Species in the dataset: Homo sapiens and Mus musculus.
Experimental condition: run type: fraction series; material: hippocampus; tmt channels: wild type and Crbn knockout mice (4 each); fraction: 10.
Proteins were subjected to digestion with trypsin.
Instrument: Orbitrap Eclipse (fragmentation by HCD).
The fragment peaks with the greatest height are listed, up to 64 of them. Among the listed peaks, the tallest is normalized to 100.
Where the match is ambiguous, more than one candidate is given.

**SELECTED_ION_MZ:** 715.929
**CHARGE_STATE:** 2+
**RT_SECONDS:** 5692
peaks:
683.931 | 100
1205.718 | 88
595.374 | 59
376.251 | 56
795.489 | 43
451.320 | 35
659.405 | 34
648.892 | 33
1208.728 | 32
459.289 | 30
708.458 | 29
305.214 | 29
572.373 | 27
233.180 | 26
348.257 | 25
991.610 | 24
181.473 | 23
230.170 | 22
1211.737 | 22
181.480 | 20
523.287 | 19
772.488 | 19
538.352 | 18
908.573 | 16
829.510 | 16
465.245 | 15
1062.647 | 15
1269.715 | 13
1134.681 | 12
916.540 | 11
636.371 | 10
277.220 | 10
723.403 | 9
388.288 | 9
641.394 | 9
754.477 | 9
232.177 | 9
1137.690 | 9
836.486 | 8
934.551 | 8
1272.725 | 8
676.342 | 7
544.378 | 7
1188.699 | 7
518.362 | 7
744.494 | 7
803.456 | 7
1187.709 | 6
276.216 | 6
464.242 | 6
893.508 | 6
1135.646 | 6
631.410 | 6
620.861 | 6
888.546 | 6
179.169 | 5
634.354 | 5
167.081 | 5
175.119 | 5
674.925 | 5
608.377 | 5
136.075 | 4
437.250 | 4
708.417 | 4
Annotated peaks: 683.931 (p-CH4SO(2+)), 595.374 (y3), 376.251 (b1), 795.489 (y5), 451.320 (y1), 659.405 (b4-CH4SO), 459.289 (b2-CH4SO), 708.458 (y4), 305.214 (whole tag), 572.373 (b3-CH4SO), 348.257 (a1), 991.610 (y7-CH4SO), 523.287 (b2), 772.488 (b5-CH4SO), 538.352 (y2), 908.573 (y6), 829.510 (b6-CH4SO), 916.540 (b7-CH4SO), 636.371 (b3), 723.403 (b4), 836.486 (b5), 893.508 (b6), 608.377 (a3)
Peptide call: (+304.21)-AM(+15.99)LSLGSK(+304.21) [99%]
PTMs: a TMTpro tag on the N-terminus, oxidation on M2 and a TMTpro tag on K8
Explained intensity: 55%
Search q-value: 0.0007
Measured neutral mass: 1429.843 Da